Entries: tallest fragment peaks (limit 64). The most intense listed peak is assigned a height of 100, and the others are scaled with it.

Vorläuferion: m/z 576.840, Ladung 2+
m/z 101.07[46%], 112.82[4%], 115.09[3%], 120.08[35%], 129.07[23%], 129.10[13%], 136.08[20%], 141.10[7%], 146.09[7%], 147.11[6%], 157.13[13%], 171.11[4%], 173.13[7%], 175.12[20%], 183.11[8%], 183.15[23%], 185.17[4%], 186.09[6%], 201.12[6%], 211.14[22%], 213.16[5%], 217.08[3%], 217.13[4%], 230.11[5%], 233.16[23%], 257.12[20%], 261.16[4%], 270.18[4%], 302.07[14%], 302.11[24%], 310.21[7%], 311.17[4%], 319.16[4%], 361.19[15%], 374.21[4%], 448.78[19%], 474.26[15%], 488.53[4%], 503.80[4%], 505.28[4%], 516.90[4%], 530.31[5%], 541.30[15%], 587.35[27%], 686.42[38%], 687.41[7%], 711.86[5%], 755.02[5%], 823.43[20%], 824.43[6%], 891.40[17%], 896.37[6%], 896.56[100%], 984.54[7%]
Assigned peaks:
mz,ion
175.12,y1 +R
474.26,y4 +LAD
587.35,y5 +L
686.42,y6 +V
896.56,y8 +PI
448.78,y8²⁺
129.07,b2 +AG
257.12,b3 +Q
503.80,y9-H2O²⁺
101.07,a2
183.15,internal PI-CO
185.17,internal IV-CO
186.09,internal GQ
211.14,internal PI
213.16,internal IV
310.21,internal PIV
Possible sequences:
  AGQPIVLLADR [0.99]
PTMs: none; Elemental formula: C51H89N15O15; Matched intensity: 52%; Backbone bonds with an ion: 6 of 10; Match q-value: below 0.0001

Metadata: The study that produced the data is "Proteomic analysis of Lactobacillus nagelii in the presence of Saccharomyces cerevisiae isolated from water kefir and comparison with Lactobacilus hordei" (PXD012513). Sample details: organism: Liquorilactobacillus hordei; strain: TMW 1.1822; material: whole culture cells; treatment: none (single culture); time: 10 hour; medium: water kefir medium. Proteins were digested with trypsin. Data were collected with HCD fragmentation on Q Exactive HF.